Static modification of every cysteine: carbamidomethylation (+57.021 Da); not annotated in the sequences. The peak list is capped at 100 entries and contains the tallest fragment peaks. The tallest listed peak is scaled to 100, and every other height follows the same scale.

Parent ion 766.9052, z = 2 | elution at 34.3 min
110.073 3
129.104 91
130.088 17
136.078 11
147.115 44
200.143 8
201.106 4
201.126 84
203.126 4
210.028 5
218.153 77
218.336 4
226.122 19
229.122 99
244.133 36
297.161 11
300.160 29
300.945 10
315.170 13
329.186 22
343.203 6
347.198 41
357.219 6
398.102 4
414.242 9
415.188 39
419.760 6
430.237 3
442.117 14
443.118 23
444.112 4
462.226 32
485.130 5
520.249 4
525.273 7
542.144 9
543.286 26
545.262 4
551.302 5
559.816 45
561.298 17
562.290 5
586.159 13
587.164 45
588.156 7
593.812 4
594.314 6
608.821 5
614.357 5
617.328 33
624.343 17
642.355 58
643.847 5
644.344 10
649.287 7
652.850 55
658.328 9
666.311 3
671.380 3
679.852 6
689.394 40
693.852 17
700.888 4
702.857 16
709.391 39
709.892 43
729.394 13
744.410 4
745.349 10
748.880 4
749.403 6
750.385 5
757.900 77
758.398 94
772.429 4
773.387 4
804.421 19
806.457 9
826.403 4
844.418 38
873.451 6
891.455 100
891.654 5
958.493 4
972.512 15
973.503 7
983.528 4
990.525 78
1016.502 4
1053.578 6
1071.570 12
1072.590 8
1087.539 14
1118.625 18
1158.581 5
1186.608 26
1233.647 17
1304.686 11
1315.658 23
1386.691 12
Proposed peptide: DLADKVSDKVDEAK
Confidence in the match: secure, 99%
Modifications: none | Chemical formula: C64H109N17O26 | Monoisotopic mass: 1531.7730 Da | Cleavages seen: 13 of 13 | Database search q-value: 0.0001 | Protein match: General stress protein (CNY62_10235, A0A1D2JXD2) | Organism: Brochothrix thermosphacta | Order not shown by the fragments: none
Fragment matches:
  891.455 y8
  229.122 b2
  758.398 prec-17^2+
  129.104 y1-18
  201.126 a2
  990.525 y9
  218.153 y2
  757.900 prec-18^2+
  642.355 b6
  652.850 y12^2+
  559.816 y10^2+
  147.115 y1
  709.892 y13^2+ iso1
  347.198 y3
  689.394 y6
  415.188 b4
  709.391 y13^2+
  844.418 b8
  244.133 internal-DK
  617.328 y11^2+
  462.226 y4
  300.160 b3
  543.286 b5
  1186.608 b11
  1315.658 b12
  329.186 y3-18
  804.421 y7
  1118.625 y10
  561.298 y5
  1233.647 y11
  130.088 y1-17
  624.343 b6-18
  693.852 b13^2+
  972.512 b9
  729.394 b7
  315.170 internal-ADK
  1386.691 b13
  1304.686 y12
  414.242 internal-ADKV
  658.328 b12^2+
  200.143 y2-18
  525.273 b5-18
  973.503 y9-17
  1053.578 b10-18
  873.451 y8-18
  343.203 internal-DKV
  643.847 y12-18^2+
  614.357 a6
  551.302 y10-17^2+
  608.821 y11-17^2+
  593.812 b11^2+
  826.403 b8-18
  430.237 internal-DKVS
  671.380 y6-18

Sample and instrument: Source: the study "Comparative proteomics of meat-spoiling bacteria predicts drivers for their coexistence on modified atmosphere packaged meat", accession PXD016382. The proteins were cleaved with trypsin. Instrument used: Q Exactive HF-X. Fragmentation used: HCD.